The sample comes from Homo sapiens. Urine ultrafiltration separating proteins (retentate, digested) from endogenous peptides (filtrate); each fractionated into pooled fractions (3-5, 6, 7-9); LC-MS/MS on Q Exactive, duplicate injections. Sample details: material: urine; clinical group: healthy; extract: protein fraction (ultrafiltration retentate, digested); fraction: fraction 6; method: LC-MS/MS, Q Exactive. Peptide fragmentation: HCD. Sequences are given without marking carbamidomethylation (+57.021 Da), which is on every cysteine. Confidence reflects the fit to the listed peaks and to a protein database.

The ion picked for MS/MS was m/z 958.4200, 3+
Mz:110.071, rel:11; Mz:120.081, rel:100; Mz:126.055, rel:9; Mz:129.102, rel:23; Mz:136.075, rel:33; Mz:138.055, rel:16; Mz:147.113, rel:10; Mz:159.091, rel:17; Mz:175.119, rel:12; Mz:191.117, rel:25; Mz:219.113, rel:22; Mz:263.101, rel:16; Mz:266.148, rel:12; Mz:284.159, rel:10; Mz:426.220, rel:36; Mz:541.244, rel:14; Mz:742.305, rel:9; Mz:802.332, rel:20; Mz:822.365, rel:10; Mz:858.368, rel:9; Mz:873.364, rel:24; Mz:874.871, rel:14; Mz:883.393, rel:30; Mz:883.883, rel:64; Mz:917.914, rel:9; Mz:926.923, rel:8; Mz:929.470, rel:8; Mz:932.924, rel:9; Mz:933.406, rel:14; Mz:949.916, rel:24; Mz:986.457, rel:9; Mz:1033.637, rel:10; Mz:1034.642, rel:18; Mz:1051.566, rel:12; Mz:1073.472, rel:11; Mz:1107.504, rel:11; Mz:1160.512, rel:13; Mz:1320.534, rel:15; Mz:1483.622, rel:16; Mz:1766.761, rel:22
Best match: FDTGSSNLWVPSVYCSSLACTN[Deamidated]HNR (0.80); FDTGSSNLWVPSVYCSSLACTNHN[Deamidated]R (0.10)
Peak identities (top candidate):
Mz:110.071, rel:11, label:immonium H; Mz:120.081, rel:100, label:immonium F; Mz:126.055, rel:9, label:?; Mz:129.102, rel:23, label:?; Mz:136.075, rel:33, label:immonium Y; Mz:138.055, rel:16, label:?; Mz:147.113, rel:10, label:?; Mz:159.091, rel:17, label:immonium W; Mz:175.119, rel:12, label:y1; Mz:191.117, rel:25, label:?; Mz:219.113, rel:22, label:?; Mz:263.101, rel:16, label:b2; Mz:266.148, rel:12, label:internal-VPS-18; Mz:284.159, rel:10, label:internal-VPS; Mz:426.220, rel:36, label:y3; Mz:541.244, rel:14, label:y4; Mz:742.305, rel:9, label:y12^2; Mz:802.332, rel:20, label:y6; Mz:822.365, rel:10, label:b8; Mz:858.368, rel:9, label:?; Mz:873.364, rel:24, label:y7; Mz:874.871, rel:14, label:y15-18^2; Mz:883.393, rel:30, label:?; Mz:883.883, rel:64, label:y15^2; Mz:917.914, rel:9, label:?; Mz:926.923, rel:8, label:?; Mz:929.470, rel:8, label:?; Mz:932.924, rel:9, label:?; Mz:933.406, rel:14, label:y16^2; Mz:949.916, rel:24, label:?; Mz:986.457, rel:9, label:y8; Mz:1033.637, rel:10, label:?; Mz:1034.642, rel:18, label:?; Mz:1051.566, rel:12, label:?; Mz:1073.472, rel:11, label:y9; Mz:1107.504, rel:11, label:b10; Mz:1160.512, rel:13, label:y10; Mz:1320.534, rel:15, label:y11; Mz:1483.622, rel:16, label:y12; Mz:1766.761, rel:22, label:y15